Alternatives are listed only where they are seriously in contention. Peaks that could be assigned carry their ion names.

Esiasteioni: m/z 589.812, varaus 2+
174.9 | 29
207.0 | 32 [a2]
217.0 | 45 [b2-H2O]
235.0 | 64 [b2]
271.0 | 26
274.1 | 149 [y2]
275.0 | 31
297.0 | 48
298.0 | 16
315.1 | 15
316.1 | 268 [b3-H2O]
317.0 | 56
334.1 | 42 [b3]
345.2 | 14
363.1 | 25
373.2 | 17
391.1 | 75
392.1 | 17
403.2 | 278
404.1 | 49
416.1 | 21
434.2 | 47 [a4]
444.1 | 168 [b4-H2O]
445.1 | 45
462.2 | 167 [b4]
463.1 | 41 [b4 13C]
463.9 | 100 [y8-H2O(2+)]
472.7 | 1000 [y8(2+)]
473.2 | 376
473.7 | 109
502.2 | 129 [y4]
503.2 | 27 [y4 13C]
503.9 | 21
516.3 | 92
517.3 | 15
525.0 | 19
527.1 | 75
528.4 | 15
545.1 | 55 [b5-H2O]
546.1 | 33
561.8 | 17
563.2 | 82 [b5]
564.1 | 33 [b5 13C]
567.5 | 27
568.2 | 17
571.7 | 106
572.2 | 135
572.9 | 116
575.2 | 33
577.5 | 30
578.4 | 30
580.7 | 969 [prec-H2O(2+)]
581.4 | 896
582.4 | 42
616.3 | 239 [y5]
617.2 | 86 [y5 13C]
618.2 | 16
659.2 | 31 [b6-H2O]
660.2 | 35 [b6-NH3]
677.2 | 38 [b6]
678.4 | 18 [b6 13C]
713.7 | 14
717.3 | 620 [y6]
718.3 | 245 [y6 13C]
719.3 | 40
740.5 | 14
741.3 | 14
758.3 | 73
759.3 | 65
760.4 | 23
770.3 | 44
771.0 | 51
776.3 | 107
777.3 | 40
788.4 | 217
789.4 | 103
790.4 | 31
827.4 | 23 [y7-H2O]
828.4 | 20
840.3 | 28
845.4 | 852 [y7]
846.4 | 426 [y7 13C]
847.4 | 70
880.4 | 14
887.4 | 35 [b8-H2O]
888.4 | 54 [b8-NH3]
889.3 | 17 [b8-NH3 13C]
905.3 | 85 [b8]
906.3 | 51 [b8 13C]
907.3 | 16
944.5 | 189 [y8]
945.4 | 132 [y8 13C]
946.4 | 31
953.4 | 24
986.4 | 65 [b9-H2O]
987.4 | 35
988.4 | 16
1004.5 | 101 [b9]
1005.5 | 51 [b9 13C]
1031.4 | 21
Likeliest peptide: SM[Oxidation]VKTNDIVR
Assignment confidence: uncertain
Competing matches: SVM[Oxidation]KTNDIVR (outside chance)
Precursor neutral mass: 1177.609 Da

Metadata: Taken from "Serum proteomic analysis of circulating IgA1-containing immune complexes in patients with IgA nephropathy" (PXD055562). Source species: Homo sapiens. The sample: material: blood serum; extract: polymeric IgA1 fraction. Cleavage enzyme: trypsin. Instrument for these spectra: LTQ Orbitrap Velos. Fragment masses are of low resolution, good to about 0.5 m/z.